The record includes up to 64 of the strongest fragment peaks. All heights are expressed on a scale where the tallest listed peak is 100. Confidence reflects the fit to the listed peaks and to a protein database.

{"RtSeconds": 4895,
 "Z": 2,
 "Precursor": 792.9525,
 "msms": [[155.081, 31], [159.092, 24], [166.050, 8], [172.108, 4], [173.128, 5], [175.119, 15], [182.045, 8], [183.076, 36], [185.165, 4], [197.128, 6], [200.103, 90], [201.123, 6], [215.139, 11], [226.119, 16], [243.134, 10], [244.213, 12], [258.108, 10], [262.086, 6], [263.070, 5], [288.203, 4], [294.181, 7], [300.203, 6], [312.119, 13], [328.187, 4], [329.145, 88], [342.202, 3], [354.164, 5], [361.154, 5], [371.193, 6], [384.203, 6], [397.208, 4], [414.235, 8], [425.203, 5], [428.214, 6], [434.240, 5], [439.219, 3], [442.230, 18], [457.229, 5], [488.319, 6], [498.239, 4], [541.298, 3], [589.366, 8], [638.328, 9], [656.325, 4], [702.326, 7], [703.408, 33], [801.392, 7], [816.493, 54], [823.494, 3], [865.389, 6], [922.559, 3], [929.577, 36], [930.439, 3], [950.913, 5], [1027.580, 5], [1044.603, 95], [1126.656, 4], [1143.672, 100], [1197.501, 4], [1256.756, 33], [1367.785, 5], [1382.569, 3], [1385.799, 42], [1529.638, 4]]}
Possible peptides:
* AQEIVDIINTSLLR: 99%
Modifications: none; Share of listed intensity explained: 77%; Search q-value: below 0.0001; From protein: Uncharacterized protein (EHI_011850, C4LTI1); Location: 39-52; Neutral mass: 1583.890 Da
Identified fragments: 172.108 a2 | 173.128 internal-SL-CO | 175.119 y1 | 183.076 b2-NH3 | 200.103 b2 | 201.123 internal-SL | 215.139 internal-EI-CO | 243.134 internal-EI | 258.108 internal-QE | 288.203 y2 | 312.119 b3-NH3 | 328.187 internal-IVD | 329.145 b3 | 342.202 internal-EIV | 371.193 internal-QEI | 414.235 a4 | 425.203 b4-NH3 | 442.230 b4 | 457.229 internal-EIVD | 488.319 y4 | 541.298 b5 | 589.366 y5 | 656.325 b6 | 703.408 y6 | 816.493 y7 | 929.577 y8 | 1027.580 y9-NH3 | 1044.603 y9 | 1143.672 y10 | 1256.756 y11 | 1367.785 y12-H2O | 1385.799 y12

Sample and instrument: Sample origin: Entamoeba histolytica HM-1:IMSS. Digestion protease: trypsin. Instrument for these spectra: Orbitrap Fusion Lumos.